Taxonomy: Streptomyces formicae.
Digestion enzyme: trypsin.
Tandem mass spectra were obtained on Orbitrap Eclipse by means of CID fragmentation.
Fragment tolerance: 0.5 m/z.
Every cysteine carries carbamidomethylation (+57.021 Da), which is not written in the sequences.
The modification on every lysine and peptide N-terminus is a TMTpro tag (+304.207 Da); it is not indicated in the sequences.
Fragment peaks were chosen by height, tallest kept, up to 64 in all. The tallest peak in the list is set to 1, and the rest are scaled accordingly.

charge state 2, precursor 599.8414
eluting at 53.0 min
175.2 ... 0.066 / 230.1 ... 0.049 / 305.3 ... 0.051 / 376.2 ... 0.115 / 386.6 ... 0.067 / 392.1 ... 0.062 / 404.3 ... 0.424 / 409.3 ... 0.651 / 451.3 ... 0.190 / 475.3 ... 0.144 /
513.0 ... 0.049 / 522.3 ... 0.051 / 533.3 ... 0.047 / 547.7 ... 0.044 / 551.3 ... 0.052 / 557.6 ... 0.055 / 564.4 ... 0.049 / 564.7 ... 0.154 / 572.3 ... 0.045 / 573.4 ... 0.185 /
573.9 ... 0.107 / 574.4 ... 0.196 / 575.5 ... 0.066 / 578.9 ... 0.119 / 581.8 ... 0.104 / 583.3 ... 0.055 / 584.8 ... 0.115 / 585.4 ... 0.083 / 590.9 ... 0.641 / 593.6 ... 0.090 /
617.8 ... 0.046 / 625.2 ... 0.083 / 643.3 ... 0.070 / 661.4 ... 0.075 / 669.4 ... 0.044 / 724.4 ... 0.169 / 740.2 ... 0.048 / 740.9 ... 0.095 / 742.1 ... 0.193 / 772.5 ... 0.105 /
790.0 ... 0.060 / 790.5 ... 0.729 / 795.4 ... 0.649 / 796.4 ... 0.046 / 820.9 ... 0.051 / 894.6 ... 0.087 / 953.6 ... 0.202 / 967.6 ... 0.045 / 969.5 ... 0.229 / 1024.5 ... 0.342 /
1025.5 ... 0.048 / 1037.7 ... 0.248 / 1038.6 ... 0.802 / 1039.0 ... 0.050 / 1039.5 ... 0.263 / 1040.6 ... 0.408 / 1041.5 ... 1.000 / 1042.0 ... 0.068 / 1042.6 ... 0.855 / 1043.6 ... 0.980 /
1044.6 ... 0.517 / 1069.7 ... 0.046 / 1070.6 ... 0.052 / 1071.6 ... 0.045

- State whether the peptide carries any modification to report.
  No, nothing to report.

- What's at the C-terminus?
  Arginine (R).

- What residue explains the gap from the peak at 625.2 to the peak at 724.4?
  Measured gap 99.2 versus residue mass 99.1: a match to valine (V).

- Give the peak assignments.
  175.2  y1
409.3  y3
625.2  y5
724.4  y6
795.4  y7
404.3  b1
475.3  b2
574.4  b3
661.4  b4
790.5  b5
953.6  b6
1024.5  b7
392.1  y3-17
772.5  b5-18
376.2  a1
590.9  p-18^2
575.5  b3 isotope
796.4  y7 isotope
1025.5  b7 isotope

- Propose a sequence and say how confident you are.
  VAVSEYAR (very strong, 99%)

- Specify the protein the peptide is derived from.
  Phosphatidylinositol alpha-mannosyltransferase (KY5_1309c, A0A291Q497), residues 145 to 152.